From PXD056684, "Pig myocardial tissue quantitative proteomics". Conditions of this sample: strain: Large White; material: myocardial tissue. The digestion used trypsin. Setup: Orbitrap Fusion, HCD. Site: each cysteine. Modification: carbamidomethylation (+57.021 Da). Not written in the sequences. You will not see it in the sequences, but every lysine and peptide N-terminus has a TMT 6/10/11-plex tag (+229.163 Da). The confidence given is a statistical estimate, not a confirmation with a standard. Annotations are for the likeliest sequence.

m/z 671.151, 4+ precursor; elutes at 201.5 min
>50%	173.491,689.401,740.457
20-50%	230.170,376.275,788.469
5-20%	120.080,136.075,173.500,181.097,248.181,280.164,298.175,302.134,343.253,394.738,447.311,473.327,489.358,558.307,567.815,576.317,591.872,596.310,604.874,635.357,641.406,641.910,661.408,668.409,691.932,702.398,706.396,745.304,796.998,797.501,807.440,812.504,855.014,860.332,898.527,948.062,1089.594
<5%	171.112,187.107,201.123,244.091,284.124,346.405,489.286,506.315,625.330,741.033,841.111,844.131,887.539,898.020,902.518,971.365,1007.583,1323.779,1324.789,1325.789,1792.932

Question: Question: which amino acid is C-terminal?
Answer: Lysine, written K.

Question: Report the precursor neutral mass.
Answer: First m/z − 1.00728, then × 4: 2680.575 Da.

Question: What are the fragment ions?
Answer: 376.275 y1, 473.327 y2, 812.504 y5, 591.872 y8^2, 641.406 y9^2, 691.932 y10^2, 740.457 y11^2, 796.998 y12^2, 898.020 y14^2, 489.286 b3, 576.317 b4, 689.401 b5, 788.469 b6, 887.539 b7, 1089.594 b9, 558.307 b4-H2O, 661.408 a5, 187.107 int VS, 201.123 int SL, 280.164 int PTV-H2O, 284.124 int VSD-H2O, 298.175 int PTV, 302.134 int VSD, 668.409 int PTVLTR, 230.170 intact tag, 641.910 y9^2 iso1, 797.501 y12^2 iso1

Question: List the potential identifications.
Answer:
1. STASLVVSDIPTVLTRPLEPK | very high

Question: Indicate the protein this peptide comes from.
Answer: Obscurin (OBSCN, A0A8W4FKS7), residues 2755 to 2775 (not unique: other genes encoding it, 4).

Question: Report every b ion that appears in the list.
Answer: b3, b4, b5, b6, b7 and b9.